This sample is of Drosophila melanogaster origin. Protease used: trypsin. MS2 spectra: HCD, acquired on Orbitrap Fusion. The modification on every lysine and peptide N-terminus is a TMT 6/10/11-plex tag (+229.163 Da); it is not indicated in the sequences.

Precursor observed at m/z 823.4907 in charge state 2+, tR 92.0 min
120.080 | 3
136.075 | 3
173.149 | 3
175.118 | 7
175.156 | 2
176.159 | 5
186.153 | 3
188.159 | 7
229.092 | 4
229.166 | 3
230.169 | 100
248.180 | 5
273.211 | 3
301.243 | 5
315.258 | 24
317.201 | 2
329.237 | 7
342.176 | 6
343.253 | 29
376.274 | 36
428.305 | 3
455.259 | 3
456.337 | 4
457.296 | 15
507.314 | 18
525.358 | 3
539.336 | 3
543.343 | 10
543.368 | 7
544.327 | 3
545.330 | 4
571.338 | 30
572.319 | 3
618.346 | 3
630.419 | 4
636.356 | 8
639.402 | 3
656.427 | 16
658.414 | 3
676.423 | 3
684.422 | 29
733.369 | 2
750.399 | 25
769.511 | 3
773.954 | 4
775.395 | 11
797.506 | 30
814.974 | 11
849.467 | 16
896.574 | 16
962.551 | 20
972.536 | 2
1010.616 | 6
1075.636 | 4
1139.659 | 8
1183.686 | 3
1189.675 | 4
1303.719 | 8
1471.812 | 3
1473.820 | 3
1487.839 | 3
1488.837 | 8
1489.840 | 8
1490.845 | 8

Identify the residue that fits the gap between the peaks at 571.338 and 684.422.
The spacing of 113.084 matches leucine or isoleucine (L/I), whose residue mass is 113.084.

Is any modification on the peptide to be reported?
No modification to report.

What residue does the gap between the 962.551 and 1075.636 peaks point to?
The match is leucine or isoleucine (L/I): gap 113.085, residue mass 113.084.

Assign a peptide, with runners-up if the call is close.
INNILVNEMK [0.99]

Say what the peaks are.
376.274  y1
507.314  y2
636.356  y3
750.399  y4
849.467  y5
962.551  y6
1075.636  y7
1189.675  y8
1303.719  y9
343.253  b1
457.296  b2
571.338  b3
684.422  b4
797.506  b5
896.574  b6
1010.616  b7
1139.659  b8
618.346  y3-H2O
733.369  y4-NH3
315.258  a1
543.343  a3
656.427  a4
769.511  a5
814.974  parent-NH3(2+)
229.092  internal NN
342.176  internal NNI
455.259  internal NNIL
230.169  intact tag

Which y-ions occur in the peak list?
y1, y2, y3, y4, y5, y6, y7, y8 and y9.